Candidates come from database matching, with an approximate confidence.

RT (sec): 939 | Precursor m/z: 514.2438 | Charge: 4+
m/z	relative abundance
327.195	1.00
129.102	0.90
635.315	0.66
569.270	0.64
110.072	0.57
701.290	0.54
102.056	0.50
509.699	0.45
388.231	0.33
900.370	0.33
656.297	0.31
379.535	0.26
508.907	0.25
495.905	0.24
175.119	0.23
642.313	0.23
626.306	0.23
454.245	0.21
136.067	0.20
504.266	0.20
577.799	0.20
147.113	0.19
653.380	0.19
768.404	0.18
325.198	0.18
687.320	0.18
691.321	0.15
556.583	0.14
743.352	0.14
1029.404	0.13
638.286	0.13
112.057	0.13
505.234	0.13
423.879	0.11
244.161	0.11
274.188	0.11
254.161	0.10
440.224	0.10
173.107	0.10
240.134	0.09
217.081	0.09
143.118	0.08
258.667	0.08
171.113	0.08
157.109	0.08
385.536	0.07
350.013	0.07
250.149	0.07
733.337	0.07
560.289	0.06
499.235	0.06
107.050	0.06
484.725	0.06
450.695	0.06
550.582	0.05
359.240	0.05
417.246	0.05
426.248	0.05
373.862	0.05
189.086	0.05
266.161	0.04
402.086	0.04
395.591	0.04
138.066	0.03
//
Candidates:
#1 RPAEDSEDEKEDHKNVR (confidence 99%)
Modifications: none; Elemental formula: C82H132N28O34; Share of listed intensity explained: 66%; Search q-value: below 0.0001; Observed mass: 2052.946 Da
Marked peaks: 175.12 (y1); 274.19 (y2); 388.23 (y3); 258.67 (y4²⁺); 653.38 (y5); 327.20 (y5²⁺); 768.40 (y6); 577.80 (y9²⁺); 385.54 (y9³⁺); 635.32 (y10²⁺); 423.88 (y10³⁺); 743.35 (y12²⁺); 495.91 (y12³⁺); 254.16 (b2); 325.20 (b3); 454.25 (b4); 569.27 (b5); 656.30 (b6); 900.37 (b8); 450.70 (b8²⁺); 1029.40 (b9); 701.29 (b12²⁺); 157.11 (y1-H2O); 250.15 (y4-NH3²⁺); 440.22 (y7-H2O²⁺); 504.27 (y8-H2O²⁺); 626.31 (y10-H2O²⁺); 691.32 (y11-NH3²⁺); 638.29 (b6-H2O); 426.25 (a4); 189.09 (int(SE-CO)); 217.08 (int(SE)); 266.16 (int(HK)); 102.06 (immonium E); 110.07 (immonium H)

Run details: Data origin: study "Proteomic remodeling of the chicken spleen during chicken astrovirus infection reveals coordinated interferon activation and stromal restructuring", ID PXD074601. Species: Gallus gallus. Recorded for this sample: strain: specific-pathogen-free White Leghorn; material: spleen; time: 4 days post-infection. The protease here was trypsin. The instrument used was Q Exactive.